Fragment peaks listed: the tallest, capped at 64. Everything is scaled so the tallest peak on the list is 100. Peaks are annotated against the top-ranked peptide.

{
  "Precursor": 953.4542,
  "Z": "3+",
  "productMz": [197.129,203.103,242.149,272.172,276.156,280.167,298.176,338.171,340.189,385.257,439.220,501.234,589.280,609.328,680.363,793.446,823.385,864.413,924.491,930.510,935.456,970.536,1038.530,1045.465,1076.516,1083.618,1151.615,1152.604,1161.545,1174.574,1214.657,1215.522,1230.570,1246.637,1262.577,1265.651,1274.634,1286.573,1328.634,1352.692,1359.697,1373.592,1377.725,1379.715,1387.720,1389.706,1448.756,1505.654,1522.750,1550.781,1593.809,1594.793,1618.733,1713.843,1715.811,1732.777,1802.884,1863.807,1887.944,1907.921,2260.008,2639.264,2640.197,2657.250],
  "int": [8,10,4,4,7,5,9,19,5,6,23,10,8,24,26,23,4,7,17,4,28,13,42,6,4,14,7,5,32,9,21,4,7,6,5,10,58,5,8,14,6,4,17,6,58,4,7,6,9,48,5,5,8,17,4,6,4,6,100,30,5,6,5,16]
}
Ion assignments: 276.156 = y2 +EK, 439.220 = y3 +Y, 609.328 = y5 +GI, 680.363 = y6 +A, 793.446 = y7 +L, 924.491 = y8 +M, 1038.530 = y9 +N, 1151.615 = y10 +L, 1265.651 = y11 +N, 1352.692 = y12 +S, 2260.008 = y20, 1230.570 = y22^2 +TV, 1328.634 = y24^2 +PV, 203.103 = b2 +TT, 1593.809 = y15-H2O, 1594.793 = y15-NH3, 242.149 = internal LAG, 280.167 = internal TPV-H2O, 298.176 = internal TPV
Candidate sequences:
1) TTPVTVGYHC(cam)MSTASNLNMLAGIYEK, probability 99%
Elemental formula: C123H196N32O40S3
Theoretical neutral mass: 2857.3449 Da
Error: -1.4 ppm
Bonds covered: 13 of 25
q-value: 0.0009
Protein's organism: Danio rerio
Observed mass: 2857.341 Da
Residues the ladder does not order: P3-V4, T5-V6, G7-A14, G22-I23, E25-K26

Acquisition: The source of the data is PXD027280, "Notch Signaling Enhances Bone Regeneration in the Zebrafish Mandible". Origin (species): Danio rerio. The sample: material: regenerating mandible tissue. Digestion enzyme: trypsin. Acquisition instrument: Q Exactive HF. Processing: isotope clusters collapsed and converted to charge 1; other peaks left as measured.